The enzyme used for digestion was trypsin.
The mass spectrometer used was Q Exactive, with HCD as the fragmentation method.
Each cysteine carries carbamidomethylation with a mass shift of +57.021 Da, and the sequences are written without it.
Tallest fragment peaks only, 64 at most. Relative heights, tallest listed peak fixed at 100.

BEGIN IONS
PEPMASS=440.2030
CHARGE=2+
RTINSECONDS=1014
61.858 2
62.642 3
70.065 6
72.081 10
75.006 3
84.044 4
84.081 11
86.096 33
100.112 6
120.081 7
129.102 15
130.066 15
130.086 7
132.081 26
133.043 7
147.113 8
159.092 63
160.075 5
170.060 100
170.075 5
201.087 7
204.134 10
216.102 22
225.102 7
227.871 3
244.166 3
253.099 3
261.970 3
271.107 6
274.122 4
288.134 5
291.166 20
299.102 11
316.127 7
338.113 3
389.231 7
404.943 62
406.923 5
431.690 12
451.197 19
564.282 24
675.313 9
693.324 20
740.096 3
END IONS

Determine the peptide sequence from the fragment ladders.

The precursor has m/z 440.2030 and charge 2+, which gives a neutral mass of 878.391 Da.

The y series is read from the C-terminus and starts from water plus a proton (19.018):
y1 147.113: +128.095 = K
y2 204.134: +57.021 = G
y3 291.166: +87.032 = S
y4 451.197: +160.031 = C(+57.02)
y5 564.282: +113.085 = L/I
y6 693.324: +129.042 = E
MH+ exceeds the last y ion by 186.07, corresponding to W

WELCSGK, calculated mass 878.396 Da, is the peptide that was matched. The steps do not tell L from I, so the letters chosen there are not shown by the ladders.

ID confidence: 99%
Peak identities:
imm E-H2O: 84.04
imm K-NH3: 84.08
imm L/I: 86.10
y(1)-H2O: 129.10
y(1)-NH3: 130.09
imm C(cam): 133.04
y(1): 147.11
imm W: 159.09
y(2): 204.13
a(2): 288.13
y(3): 291.17
b(2): 316.13
p-NH3 2+: 431.69
y(4): 451.20
y(5): 564.28
y(6)-H2O: 675.31
y(6): 693.32